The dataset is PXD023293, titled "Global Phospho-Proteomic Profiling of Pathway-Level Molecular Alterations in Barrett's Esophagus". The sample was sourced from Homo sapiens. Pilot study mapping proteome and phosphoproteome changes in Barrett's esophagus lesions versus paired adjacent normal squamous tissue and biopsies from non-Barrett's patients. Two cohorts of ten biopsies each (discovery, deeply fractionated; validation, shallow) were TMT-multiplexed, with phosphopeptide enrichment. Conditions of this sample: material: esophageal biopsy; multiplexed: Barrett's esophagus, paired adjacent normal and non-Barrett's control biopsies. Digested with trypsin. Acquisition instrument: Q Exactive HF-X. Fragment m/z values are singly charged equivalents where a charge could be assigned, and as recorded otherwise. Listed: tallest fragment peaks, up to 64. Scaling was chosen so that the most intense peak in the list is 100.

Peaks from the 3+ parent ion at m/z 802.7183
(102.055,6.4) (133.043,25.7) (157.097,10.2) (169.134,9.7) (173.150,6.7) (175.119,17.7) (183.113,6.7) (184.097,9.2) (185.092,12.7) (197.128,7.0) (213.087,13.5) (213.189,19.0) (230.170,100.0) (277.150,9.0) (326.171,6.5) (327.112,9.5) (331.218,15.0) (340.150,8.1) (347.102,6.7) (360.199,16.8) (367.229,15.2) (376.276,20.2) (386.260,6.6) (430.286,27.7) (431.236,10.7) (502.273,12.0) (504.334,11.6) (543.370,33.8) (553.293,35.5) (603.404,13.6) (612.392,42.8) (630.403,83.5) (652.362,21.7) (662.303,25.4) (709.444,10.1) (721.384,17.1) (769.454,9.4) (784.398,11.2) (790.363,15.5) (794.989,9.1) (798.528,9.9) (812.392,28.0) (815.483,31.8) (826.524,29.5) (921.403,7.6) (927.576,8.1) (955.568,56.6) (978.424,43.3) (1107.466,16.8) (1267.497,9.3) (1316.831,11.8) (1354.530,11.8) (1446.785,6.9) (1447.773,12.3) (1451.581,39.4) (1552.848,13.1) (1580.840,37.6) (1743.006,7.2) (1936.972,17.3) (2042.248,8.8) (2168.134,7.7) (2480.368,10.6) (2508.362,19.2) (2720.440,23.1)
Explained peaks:
102.055,imm(E)
133.043,imm(C(cam))
157.097,int. SP-CO
169.134,int. PV-CO
175.119,y1
185.092,int. SP
197.128,int. PV
230.170,whole tag
326.171,int. PVE
331.218,b1
347.102,int. C(+57.02)EG
360.199,y3
430.286,b2
431.236,y4
502.273,y5
543.370,b3
612.392,b4-H2O
630.403,b4
662.303,y6
709.444,b5-H2O
790.363,y7
798.528,a6
826.524,b6
921.403,y8
927.576,a7
955.568,b7
978.424,y9
1107.466,y10
1267.497,y11
1354.530,y12
1451.581,y13
Top hit: (+229.16)-TVLSPVEPSC(+57.02)EGMQC(+57.02)AAGQR [0.99]
Modifications: a TMT 6/10/11-plex tag on the N-terminus, carbamidomethylation on C10 and carbamidomethylation on C15
Calculated monoisotopic mass: 2405.1340 Da
Precursor mass error: -0.4 ppm
Explained intensity: 60%
Species: Homo sapiens